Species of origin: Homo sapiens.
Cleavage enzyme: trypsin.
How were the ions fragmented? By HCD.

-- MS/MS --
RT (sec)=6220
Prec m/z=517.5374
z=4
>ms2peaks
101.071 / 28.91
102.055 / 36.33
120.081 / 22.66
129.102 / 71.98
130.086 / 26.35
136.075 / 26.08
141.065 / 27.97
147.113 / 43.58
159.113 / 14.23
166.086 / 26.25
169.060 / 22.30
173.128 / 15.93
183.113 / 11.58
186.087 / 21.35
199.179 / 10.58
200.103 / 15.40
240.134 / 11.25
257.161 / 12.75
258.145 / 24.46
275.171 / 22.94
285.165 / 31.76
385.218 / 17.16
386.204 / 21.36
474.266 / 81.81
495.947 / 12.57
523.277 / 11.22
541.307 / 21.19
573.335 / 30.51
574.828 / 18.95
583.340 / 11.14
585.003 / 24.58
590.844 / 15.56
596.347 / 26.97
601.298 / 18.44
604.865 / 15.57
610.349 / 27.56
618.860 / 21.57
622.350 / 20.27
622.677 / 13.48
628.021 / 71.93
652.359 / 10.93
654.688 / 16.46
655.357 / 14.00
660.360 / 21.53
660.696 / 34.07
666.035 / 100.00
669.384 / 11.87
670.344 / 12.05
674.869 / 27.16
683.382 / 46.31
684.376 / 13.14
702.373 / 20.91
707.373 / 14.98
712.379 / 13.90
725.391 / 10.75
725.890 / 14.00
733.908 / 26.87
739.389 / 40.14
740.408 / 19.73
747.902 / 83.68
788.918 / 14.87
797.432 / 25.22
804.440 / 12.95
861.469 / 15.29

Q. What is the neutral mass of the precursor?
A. Applying (m/z − 1.00728) × 4 yields 2066.120 Da.

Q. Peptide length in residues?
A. 18 residues in total.

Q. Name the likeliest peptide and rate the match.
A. ANEALRLRLQAEEVAQQK
Estimated confidence: 99%

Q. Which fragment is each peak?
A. 101.071 -> immonium Q, 102.055 -> immonium E, 129.102 -> y(1)-H2O, 130.086 -> y(1)-NH3, 147.113 -> y(1), 169.060 -> b(2)-NH3, 186.087 -> b(2), 200.103 -> internal QA, 257.161 -> y(2)-H2O, 258.145 -> y(2)-NH3, 275.171 -> y(2), 385.218 -> y(3)-H2O, 386.204 -> y(3)-NH3, 474.266 -> y(4), 573.335 -> y(5), 574.828 -> b(10)-NH3²⁺, 583.340 -> b(10)²⁺, 585.003 -> y(15)³⁺, 610.349 -> b(11)-NH3²⁺, 618.860 -> b(11)²⁺, 628.021 -> y(16)³⁺, 655.357 -> b(6), 666.035 -> y(17)³⁺, 674.869 -> b(12)-NH3²⁺, 683.382 -> b(12)²⁺, 702.373 -> y(6), 739.389 -> b(13)-NH3²⁺, 747.902 -> b(13)²⁺, 788.918 -> b(14)-NH3²⁺, 797.432 -> b(14)²⁺

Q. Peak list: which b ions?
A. b2, b6, b10, b11, b12, b13 and b14.